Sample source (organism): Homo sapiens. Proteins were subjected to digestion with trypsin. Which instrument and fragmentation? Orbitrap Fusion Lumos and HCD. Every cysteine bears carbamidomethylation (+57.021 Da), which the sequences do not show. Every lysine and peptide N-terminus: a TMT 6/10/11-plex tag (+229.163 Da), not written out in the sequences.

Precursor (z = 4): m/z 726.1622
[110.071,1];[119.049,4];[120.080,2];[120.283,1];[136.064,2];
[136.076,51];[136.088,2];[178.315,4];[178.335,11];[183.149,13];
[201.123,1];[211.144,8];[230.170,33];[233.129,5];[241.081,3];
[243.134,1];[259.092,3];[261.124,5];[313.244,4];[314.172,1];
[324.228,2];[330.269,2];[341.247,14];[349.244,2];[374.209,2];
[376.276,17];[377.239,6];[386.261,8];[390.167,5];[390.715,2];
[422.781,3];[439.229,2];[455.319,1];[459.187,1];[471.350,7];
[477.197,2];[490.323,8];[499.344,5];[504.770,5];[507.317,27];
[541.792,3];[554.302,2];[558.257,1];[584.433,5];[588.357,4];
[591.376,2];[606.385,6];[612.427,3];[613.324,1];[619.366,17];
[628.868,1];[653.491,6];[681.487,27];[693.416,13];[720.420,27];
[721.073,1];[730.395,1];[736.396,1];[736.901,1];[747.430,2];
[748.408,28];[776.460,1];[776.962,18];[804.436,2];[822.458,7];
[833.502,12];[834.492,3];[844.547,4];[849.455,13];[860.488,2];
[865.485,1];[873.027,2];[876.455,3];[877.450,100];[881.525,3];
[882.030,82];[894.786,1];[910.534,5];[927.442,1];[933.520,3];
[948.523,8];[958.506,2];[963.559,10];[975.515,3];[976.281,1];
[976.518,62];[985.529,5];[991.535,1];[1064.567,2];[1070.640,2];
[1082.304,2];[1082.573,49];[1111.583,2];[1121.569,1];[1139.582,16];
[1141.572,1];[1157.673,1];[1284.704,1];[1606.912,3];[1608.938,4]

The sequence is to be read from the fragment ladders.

For precursor m/z 726.1622 and charge 4+: neutral mass 2900.620 Da.

Series: y; read from: C-terminus; start: water plus a proton (19.018):
y1 376.276: +357.258 = K(+229.16)
y2 507.317: +131.041 = M
y3 606.385: +99.068 = V
y4 693.416: +87.031 = S
y5 822.458: +129.042 = E
y6 985.529: +163.071 = Y
y7 1082.573: +97.044 = P
Taking the last y ion from MH+ leaves 1819.05 = an unassigned stretch

The b ions, taken from the N-terminus, build up from a proton (1.007):
b1 377.239: +376.232 = F with the terminal +229.16
b2 490.323: +113.084 = L/I
b3 619.366: +129.043 = E
b4 748.408: +129.042 = E
b5 877.450: +129.042 = E
b6 976.518: +99.068 = V
b7 1139.582: +163.064 = Y

Across the two ladders, b 1139.582 to the complement of y 1082.573: 680.48 = an unassigned stretch

From these steps alone: FLEEEVY<680.48>PYESVMK. Each L may be isoleucine.

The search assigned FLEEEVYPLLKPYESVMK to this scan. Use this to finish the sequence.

680.48: PLLK(tmt), 680.479 by calculation
The peptide's calculated mass is 2900.622 Da.

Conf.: 99%
Annotation:
m/z 120.080: Imm-F
m/z 136.076: Imm-Y
m/z 183.149: PL-CO internal
m/z 211.144: PL internal
m/z 230.170: cleaved tag
m/z 233.129: YP-CO internal
m/z 241.081: EE-H2O internal
m/z 243.134: LE internal
m/z 259.092: EE internal
m/z 261.124: YP internal
m/z 324.228: PLL internal
m/z 349.244: a1
m/z 374.209: YPL internal
m/z 376.276: y1
m/z 377.239: b1
m/z 390.167: PYE internal
m/z 455.319: KP internal
m/z 471.350: LK internal
m/z 477.197: PYES internal
m/z 490.323: b2
m/z 507.317: y2
m/z 541.792: y7²⁺
m/z 584.433: LLK internal
m/z 588.357: y11³⁺
m/z 591.376: a3
m/z 606.385: y3
m/z 619.366: b3
m/z 681.487: PLLK internal
m/z 693.416: y4
m/z 720.420: y8²⁺
m/z 730.395: b4-H2O
m/z 748.408: b4
m/z 776.962: y9²⁺
m/z 822.458: y5
m/z 833.502: y10²⁺
m/z 849.455: a5
m/z 873.027: y11-H2O²⁺
m/z 877.450: b5
m/z 882.030: y11²⁺
m/z 910.534: b11²⁺
m/z 948.523: a6
m/z 958.506: b6-H2O
m/z 963.559: y12²⁺
m/z 976.518: b6
m/z 985.529: y6
m/z 1064.567: y7-H2O
m/z 1082.573: y7
m/z 1111.583: a7
m/z 1121.569: b7-H2O
m/z 1139.582: b7